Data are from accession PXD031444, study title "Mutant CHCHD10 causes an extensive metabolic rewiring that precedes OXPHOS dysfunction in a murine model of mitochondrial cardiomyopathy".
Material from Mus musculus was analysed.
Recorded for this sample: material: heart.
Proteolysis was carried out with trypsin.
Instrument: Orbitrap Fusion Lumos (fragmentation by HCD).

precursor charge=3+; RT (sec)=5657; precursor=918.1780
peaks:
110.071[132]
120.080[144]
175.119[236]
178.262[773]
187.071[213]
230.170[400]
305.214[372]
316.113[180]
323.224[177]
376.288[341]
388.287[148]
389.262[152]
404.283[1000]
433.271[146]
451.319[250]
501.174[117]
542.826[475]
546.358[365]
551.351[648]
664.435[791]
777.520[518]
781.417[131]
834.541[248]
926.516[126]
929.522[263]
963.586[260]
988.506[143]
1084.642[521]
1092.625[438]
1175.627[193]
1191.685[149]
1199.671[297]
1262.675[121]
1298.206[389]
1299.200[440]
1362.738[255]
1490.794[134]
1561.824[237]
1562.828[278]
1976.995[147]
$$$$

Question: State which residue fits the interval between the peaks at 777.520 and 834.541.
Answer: That is a gap of 57.021, so it matches glycine (G) (residue mass 57.021).

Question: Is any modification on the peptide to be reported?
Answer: Yes, this peptide carries a TMTpro tag on the N-terminus and a TMTpro tag on K16.

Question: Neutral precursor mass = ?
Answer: The calculation (m/z − 1.00728) × 3 returns 2751.512 Da.

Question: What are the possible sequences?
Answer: {"[TMTpro]-VFLLGEEVAQYDGAYK[TMTpro]VSR": "secure"}

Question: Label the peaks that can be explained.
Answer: imm. F at 120.080, y1 at 175.119, int. GE at 187.071, cleaved tag at 305.214, int. GEE at 316.113, a1 at 376.288, b1 at 404.283, y7 2+ at 542.826, b2 at 551.351, b3 at 664.435, b4 at 777.520, y11 2+ at 781.417, b5 at 834.541, b6 at 963.586, y15 2+ at 988.506, y7 at 1084.642, b7 at 1092.625, b8 at 1191.685, y8 at 1199.671, y9 at 1362.738, y10 at 1490.794, y11 at 1561.824, y11 13C at 1562.828

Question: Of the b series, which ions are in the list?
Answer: b1, b2, b3, b4, b5, b6, b7 and b8.

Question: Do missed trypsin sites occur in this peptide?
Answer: Count: 1. Location: after K16.